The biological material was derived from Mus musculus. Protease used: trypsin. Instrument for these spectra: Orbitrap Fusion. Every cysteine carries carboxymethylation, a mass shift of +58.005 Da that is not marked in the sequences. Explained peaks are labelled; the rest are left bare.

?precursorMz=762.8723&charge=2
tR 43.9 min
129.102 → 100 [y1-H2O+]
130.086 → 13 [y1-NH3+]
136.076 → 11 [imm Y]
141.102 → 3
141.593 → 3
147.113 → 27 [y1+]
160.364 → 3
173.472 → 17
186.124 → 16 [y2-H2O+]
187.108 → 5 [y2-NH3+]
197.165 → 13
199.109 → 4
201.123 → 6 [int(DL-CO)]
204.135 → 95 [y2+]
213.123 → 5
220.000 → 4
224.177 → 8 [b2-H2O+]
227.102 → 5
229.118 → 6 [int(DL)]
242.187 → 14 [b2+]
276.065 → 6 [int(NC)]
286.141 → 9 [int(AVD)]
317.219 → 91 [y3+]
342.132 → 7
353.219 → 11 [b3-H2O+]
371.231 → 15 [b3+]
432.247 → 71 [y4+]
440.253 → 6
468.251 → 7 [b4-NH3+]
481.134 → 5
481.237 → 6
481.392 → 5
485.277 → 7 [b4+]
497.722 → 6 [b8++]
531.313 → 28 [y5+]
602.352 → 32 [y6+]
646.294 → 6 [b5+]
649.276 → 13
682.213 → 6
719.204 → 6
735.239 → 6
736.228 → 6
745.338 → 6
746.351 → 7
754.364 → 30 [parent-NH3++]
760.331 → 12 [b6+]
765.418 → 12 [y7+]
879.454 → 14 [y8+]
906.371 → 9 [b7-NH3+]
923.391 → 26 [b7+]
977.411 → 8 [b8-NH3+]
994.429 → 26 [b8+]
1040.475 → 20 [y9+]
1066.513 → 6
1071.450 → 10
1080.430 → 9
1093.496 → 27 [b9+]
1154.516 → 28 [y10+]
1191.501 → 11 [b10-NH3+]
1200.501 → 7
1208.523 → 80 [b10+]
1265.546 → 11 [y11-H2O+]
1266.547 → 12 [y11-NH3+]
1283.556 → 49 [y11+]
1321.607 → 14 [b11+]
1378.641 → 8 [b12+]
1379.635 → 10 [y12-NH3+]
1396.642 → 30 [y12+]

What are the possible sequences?
KLENCNYAVDLGK
Conf.: almost certain

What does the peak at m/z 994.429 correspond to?
Ion: b8+. m/z: 994.429. Corresponds to the first 8 residues (KLENCNYA), charge 1+.